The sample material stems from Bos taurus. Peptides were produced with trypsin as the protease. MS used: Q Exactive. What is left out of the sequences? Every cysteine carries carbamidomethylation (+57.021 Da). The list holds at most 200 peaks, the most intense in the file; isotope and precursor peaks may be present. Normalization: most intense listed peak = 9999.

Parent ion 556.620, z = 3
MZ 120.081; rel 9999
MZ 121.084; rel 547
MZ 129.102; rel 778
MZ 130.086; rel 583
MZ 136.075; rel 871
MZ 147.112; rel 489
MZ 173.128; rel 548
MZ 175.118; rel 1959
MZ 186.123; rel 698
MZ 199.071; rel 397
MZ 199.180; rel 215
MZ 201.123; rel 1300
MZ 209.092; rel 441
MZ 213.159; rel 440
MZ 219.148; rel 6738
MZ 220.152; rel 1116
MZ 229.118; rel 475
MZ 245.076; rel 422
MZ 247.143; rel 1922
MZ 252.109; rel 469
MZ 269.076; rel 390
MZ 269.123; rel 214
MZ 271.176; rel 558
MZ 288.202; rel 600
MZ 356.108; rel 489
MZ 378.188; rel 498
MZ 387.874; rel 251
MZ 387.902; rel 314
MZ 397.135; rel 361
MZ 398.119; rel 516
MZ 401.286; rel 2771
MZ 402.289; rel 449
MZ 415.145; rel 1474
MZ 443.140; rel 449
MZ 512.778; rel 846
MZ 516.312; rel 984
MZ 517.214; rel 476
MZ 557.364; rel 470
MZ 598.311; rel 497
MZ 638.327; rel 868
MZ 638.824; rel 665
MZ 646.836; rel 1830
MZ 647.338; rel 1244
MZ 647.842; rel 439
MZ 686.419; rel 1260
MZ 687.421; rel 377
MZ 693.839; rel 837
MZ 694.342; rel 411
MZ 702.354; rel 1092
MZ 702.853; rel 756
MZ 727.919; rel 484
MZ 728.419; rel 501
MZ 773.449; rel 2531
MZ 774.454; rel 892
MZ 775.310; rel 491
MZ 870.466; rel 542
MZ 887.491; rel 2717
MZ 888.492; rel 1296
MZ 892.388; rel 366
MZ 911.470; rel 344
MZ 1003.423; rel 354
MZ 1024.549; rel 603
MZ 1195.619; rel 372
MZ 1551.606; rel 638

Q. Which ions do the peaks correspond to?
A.
y1 +R	175.118
y2 +L	288.202
y3 +L	401.286
y4 +D	516.312
y6 +GI	686.419
y7 +S	773.449
y8 +N	887.491
y9 +H	1024.549
y9²⁺	512.778
y11 +GN	1195.619
y11²⁺	598.311
y12²⁺ +P	646.836
b2 +FV	247.143
y2-NH3	271.176
y8-NH3	870.466
y12-NH3²⁺	638.327
y13-H2O²⁺	702.354
a2	219.148
VE-CO internal	201.123
VE internal	229.118
NH internal	252.109
PGN internal	269.123
imm F	120.081
imm F iso1	121.084
a2 iso1	220.152
y3 iso1	402.289
y12-NH3²⁺ iso1	638.824
y12²⁺ iso1	647.338
y12²⁺ iso2	647.842
y6 iso1	687.421
y13-H2O²⁺ iso1	702.853
y7 iso1	774.454
y8 iso1	888.492

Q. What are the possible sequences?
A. FVEPGNHNSGIDLLR
Probability: 0.99

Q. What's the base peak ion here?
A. m/z 120.081 is assigned as imm F, that is, the immonium ion of phenylalanine.